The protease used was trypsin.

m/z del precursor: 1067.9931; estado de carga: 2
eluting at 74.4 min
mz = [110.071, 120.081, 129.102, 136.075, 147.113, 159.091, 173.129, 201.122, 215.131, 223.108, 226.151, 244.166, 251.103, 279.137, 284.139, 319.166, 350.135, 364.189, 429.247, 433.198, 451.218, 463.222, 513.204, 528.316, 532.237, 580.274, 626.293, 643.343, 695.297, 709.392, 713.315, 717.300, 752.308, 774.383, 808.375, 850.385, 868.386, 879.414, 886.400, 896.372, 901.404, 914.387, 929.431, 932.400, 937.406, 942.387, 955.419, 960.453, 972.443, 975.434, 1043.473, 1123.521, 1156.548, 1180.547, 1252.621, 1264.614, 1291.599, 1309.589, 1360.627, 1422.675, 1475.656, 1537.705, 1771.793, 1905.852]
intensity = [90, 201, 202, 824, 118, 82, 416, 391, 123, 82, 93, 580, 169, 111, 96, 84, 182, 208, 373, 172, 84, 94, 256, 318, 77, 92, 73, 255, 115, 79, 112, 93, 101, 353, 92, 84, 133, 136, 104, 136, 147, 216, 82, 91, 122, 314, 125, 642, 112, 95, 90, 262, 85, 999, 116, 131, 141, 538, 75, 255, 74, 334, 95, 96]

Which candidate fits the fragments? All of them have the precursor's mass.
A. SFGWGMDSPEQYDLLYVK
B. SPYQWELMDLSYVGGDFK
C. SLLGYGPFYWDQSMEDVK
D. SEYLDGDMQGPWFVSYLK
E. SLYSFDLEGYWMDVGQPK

SLYSFDLEGYWMDVGQPK, choice E. b and y ions matched to peaks: 1 for A, 1 for B, 2 for C, 1 for D and 18 for E.

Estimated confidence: 0.99
Explained peaks: 1180.547 -> y10, 136.075 -> Imm-Y, 960.453 -> y8, 244.166 -> y2, 1309.589 -> y11, 173.129 -> a2, 201.122 -> b2, 429.247 -> y4, 774.383 -> y7, 1537.705 -> y13, 528.316 -> y5, 1123.521 -> y9, 1422.675 -> y12, 643.343 -> y6, 364.189 -> b3, 129.102 -> y1-H2O, 120.081 -> Imm-F, 350.135 -> int(SFD), 251.103 -> int(YS), 1291.599 -> y11-H2O, 147.113 -> y1, 695.297 -> b6-H2O, 713.315 -> b6, 886.400 -> y15++, 1771.793 -> y15, 463.222 -> int(SFDL), 580.274 -> b5-H2O, 808.375 -> b7-H2O, 451.218 -> b4, 223.108 -> int(YS-CO), 159.091 -> Imm-W